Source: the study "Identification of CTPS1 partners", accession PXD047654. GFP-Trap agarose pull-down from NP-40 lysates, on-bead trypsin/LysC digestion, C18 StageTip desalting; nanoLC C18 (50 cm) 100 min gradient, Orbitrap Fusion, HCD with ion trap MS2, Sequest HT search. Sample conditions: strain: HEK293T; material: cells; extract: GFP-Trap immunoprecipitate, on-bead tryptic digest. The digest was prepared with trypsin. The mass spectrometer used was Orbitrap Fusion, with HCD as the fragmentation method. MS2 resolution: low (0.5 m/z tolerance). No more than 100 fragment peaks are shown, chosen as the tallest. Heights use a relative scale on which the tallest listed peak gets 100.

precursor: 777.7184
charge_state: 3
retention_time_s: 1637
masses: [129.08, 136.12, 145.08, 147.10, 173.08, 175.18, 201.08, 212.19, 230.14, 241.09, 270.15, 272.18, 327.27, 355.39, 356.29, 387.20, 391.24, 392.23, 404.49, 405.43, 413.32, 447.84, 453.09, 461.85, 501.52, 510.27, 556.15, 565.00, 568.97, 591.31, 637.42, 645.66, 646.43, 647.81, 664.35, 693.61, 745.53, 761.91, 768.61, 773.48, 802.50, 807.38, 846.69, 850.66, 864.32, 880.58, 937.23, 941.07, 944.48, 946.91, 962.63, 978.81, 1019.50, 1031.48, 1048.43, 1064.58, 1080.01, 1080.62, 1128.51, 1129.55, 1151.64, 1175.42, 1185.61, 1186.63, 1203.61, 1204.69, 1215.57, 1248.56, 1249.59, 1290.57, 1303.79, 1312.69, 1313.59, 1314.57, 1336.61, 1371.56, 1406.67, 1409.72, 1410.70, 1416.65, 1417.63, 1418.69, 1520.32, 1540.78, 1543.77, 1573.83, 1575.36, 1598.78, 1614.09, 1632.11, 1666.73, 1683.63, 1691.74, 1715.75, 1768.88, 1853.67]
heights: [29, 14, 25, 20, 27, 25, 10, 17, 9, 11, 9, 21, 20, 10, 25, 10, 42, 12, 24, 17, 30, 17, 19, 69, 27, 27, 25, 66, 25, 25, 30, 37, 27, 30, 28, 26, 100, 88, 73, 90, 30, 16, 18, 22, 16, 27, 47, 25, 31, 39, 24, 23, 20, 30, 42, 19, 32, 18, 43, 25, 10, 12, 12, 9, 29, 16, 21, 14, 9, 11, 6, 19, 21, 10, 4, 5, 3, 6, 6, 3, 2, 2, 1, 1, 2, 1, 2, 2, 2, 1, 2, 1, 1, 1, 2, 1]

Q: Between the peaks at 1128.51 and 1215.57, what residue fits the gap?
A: The peaks are 87.06 apart, matching serine (S) with residue mass 87.03.

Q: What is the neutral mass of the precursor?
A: 2330.133 Da; that is (m/z − 1.00728) times 3.

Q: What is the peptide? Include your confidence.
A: ATGNDLRPPPPSPSSDLTHPM(ox)K - very strong, 99%

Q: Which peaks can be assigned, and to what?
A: y1 147.10, y3 391.24, y8 944.48, y9 1031.48, y10 1128.51, y10++ 565.00, y11 1215.57, y12 1312.69, y13 1409.72, y15++ 802.50, y16++ 880.58, y17++ 937.23, y20++ 1080.01, b2 173.08, b3 230.14, b8++ 413.32, b9++ 461.85, b12 1203.61, y1-H2O 129.08, b3-H2O 212.19, b8-H2O 807.38, b12-H2O 1185.61, a2 145.08, y4-H2O or b10++ 510.27, y12-H2O++ or b19+++ 647.81, b10 or b20++ 1019.50, y3 13C 392.23, y10 13C 1129.55, b12-H2O 13C 1186.63, b12 13C 1204.69, y13 13C 1410.70

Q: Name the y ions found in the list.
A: y1, y3, y8, y9, y10, y11, y12, y13, y15, y16, y17 and y20.